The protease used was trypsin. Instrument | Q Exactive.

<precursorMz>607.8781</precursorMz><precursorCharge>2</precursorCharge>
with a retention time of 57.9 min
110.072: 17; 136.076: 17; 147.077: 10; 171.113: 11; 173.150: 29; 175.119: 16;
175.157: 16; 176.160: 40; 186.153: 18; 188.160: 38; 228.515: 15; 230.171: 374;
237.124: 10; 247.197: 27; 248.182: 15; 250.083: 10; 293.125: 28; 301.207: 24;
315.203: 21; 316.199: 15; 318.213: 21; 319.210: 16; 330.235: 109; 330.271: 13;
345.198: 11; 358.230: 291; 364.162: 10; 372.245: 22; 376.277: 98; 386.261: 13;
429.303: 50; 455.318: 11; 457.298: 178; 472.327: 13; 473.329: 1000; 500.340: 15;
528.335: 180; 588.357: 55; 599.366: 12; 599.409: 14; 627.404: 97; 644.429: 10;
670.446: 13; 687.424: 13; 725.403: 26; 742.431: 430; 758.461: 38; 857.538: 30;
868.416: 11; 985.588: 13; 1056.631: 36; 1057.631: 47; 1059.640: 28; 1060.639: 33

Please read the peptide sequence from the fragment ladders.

Neutral mass 1213.742 Da (precursor m/z 607.8781, 2+).

We read the y series from the C-terminus, starting from water plus a proton (19.018):
y1 376.277: +357.259 = K(+229.16)
y2 473.329: +97.052 = P
y3 588.357: +115.028 = D
y4 687.424: +99.067 = V
y5 758.461: +71.037 = A
y6 857.538: +99.077 = V
Gap between the last y ion and the whole peptide (MH+): 357.21 = Q with the terminal +229.16

Reading the b ions from the N-terminus, with a proton (1.007) as the start:
b1 358.230: +357.223 = Q with the terminal +229.16
b2 457.298: +99.068 = V
b3 528.335: +71.037 = A
b4 627.404: +99.069 = V
b5 742.431: +115.027 = D
The gap from the last b ion to the whole peptide (MH+, less water) is 454.31, which corresponds to possibly K(+229.16) + P

The matched peptide reads [+229.1629]-QVAVDPK[+229.1629] and has a calculated mass of 1213.744 Da.

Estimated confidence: 99%
Fragment annotation: 171.113 [VA internal]; 230.171 [whole tag]; 330.235 [a1]; 358.230 [b1]; 376.277 [y1]; 429.303 [a2]; 455.318 [y2-H2O]; 457.298 [b2]; 473.329 [y2]; 500.340 [a3]; 528.335 [b3]; 588.357 [y3]; 599.366 [precursor-NH3++]; 599.409 [a4]; 627.404 [b4]; 687.424 [y4]; 725.403 [b5-NH3]; 742.431 [b5]; 758.461 [y5]; 857.538 [y6]